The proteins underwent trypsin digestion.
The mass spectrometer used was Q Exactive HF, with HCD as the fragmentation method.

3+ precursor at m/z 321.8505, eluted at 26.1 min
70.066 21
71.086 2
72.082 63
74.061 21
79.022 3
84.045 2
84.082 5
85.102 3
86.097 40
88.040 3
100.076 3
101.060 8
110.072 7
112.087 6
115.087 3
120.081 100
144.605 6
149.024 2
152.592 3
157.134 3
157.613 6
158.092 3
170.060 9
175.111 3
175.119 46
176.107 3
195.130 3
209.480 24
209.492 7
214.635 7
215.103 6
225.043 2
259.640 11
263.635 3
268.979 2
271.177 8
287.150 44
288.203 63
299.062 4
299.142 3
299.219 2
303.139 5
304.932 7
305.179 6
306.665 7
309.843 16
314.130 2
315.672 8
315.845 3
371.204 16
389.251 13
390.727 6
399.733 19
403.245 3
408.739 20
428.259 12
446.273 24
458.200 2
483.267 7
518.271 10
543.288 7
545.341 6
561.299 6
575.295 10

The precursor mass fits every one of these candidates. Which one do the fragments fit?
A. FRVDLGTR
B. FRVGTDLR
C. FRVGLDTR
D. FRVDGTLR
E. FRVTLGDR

Candidate D, FRVDGTLR.

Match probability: 0.99
Assigned peaks: y1 +R (175.12) | y2 +L (288.20) | y2++ (144.61) | y3 +T (389.25) | y3++ (195.13) | y4 +G (446.27) | y5 +D (561.30) | y7++ +RV (408.74) | b2++ +FR (152.59) | b3 +V (403.25) | b4 +D (518.27) | b4++ (259.64) | b5 +G (575.30) | y1-NH3 (158.09) | y2-NH3 (271.18) | y4-H2O (428.26) | y4-H2O++ (214.64) | y5-H2O (543.29) | y7-H2O++ (399.73) | b2-NH3 (287.15) | precursor-H2O+++ (315.85) | internal-VD (215.10) | internal-RVD (371.20) | imm(V) (72.08) | imm(T) (74.06) | imm(L/I) (86.10) | imm(D) (88.04) | imm(R-NH3) (112.09) | imm(F) (120.08)